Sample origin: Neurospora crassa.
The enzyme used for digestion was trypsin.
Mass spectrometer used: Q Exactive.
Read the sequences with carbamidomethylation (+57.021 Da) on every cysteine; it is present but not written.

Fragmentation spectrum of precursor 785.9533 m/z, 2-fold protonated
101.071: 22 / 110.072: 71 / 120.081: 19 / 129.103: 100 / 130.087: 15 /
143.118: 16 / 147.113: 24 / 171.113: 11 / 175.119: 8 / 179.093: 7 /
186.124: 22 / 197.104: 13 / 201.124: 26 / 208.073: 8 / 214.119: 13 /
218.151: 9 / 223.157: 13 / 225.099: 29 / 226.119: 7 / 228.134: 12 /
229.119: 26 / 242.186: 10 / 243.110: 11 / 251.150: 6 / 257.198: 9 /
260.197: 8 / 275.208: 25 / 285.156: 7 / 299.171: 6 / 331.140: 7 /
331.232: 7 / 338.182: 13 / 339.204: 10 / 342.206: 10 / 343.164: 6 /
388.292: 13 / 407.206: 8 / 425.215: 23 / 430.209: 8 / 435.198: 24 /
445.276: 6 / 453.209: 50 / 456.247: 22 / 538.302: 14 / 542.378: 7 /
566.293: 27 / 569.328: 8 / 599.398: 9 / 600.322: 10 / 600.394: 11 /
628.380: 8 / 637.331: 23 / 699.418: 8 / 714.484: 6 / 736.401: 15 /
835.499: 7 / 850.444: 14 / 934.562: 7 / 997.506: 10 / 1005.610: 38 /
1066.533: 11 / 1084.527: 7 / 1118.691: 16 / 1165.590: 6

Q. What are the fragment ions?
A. 129.103 y1-H2O | 110.072 imm(H) | 453.209 b4 | 1005.610 y9 | 225.099 int. SH | 566.293 b5 | 229.119 b2 | 201.124 a2 | 275.208 y2 | 147.113 y1 | 435.198 b4-H2O | 425.215 a4 | 637.331 b6 | 186.124 int. VN-CO | 120.081 imm(F) | 1118.691 y10 | 143.118 int. AV-CO | 130.087 y1-NH3 | 736.401 b7 | 850.444 b8 | 538.302 a5 | 214.119 int. VN | 197.104 int. SH-CO | 338.182 int. LSH | 223.157 int. HI-CO | 388.292 y3 | 1066.533 b10-H2O | 171.113 int. AV | 242.186 int. IK | 997.506 b9 | 257.198 y2-H2O | 628.380 y11²⁺ | 285.156 int. AVN | 835.499 y7 | 1165.590 b11-H2O | 251.150 int. HI

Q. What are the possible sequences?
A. DLSHIAVNFSVIKK
Confidence: 0.99
Alternative assignments: n/a